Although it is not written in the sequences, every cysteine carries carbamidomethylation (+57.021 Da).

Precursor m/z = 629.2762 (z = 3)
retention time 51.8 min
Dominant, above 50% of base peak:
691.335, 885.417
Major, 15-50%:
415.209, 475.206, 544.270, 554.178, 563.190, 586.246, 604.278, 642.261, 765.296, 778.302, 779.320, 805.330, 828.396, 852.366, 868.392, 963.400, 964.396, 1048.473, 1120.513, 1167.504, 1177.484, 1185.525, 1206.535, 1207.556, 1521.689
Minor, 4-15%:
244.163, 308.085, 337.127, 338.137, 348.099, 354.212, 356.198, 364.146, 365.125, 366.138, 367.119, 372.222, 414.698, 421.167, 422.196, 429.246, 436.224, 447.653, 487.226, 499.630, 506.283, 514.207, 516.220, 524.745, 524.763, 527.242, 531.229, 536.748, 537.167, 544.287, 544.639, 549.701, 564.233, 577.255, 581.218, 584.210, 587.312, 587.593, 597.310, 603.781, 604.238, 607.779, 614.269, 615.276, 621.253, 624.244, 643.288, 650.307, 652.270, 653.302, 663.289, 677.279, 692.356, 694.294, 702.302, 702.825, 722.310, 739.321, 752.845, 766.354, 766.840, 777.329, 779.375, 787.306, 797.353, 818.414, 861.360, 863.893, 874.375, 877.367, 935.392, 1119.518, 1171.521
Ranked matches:
1. CGFTDVSAYGHFDGQPK, probability 0.99
Calculated mass: 1884.8101 Da
Precursor error: -1.8 ppm
Share of listed intensity explained: 41%
Bonds covered: 12 of 16
Source protein: Matrix metallopeptidase 30 (mmp30, A0A8C9YZN0)
Position in protein: 94-110
Ions assigned: y2 at 244.16 | y3 at 372.22 | y4 at 429.25 | y5 at 544.27 | y6 at 691.34 | y7 at 828.40 | y7++ at 414.70 | y8 at 885.42 | y9 at 1048.47 | y9++ at 524.75 | y10 at 1119.52 | y11 at 1206.54 | y11++ at 603.78 | y12++ at 653.30 | y14 at 1521.69 | b3 at 365.13 | y3-H2O at 354.21 | y5-NH3 at 527.24 | y8-NH3 at 868.39 | y9-NH3++ at 516.22 | y13-NH3++ at 702.30 | y14-NH3++ at 752.85 | b5-H2O at 563.19 | b11-H2O at 1177.48 | b16-H2O++ at 861.36 | a3 at 337.13 | int FTD at 364.15 | int GFTD at 421.17

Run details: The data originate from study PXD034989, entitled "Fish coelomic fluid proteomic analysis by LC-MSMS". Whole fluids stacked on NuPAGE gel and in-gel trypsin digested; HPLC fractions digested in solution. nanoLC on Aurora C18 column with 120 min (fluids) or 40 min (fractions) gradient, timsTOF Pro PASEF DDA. The sample was digested using trypsin. The experiment used timsTOF Pro as its mass spectrometer.